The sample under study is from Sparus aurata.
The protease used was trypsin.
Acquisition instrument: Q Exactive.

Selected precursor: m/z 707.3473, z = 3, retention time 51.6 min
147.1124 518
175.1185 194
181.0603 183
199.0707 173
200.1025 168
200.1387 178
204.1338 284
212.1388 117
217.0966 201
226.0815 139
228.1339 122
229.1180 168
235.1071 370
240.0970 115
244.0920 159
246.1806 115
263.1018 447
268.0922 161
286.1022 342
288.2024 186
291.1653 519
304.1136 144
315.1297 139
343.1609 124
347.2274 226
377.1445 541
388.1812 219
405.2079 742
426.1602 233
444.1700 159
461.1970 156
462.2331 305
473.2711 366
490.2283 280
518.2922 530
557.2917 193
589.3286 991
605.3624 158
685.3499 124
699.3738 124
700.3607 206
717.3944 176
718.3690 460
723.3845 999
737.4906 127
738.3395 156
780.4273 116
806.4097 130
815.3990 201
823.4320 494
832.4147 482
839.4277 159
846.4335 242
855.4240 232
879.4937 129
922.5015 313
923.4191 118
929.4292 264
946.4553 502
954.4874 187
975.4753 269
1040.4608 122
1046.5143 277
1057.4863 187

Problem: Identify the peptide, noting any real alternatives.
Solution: FDNIKVEEAQNNEALNSGK
Chance of being right: 99%

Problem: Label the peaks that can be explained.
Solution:
- y1, 147.1124
- int(AQ), 200.1025
- int(NI-CO), 200.1387
- y2, 204.1338
- int(NE-H2O), 226.0815
- int(NI), 228.1339
- int(VE), 229.1180
- a2, 235.1071
- int(NE), 244.0920
- b2, 263.1018
- y3, 291.1653
- int(NEA), 315.1297
- int(DNI), 343.1609
- b3, 377.1445
- y4-NH3, 388.1812
- y4, 405.2079
- a4, 462.2331
- b4, 490.2283
- y5, 518.2922
- y6, 589.3286
- b6-H2O, 699.3738
- b6-NH3, 700.3607
- b6, 717.3944
- y7, 718.3690
- y8, 832.4147
- b7, 846.4335
- y9-NH3, 929.4292
- y9, 946.4553
- b8, 975.4753
- b9, 1046.5143
- y10-NH3, 1057.4863

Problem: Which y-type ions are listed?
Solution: y1, y2, y3, y4, y5, y6, y7, y8 and y9.

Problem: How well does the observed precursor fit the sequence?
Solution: The mass error is +0.9 ppm, as the calculated m/z is 707.3467.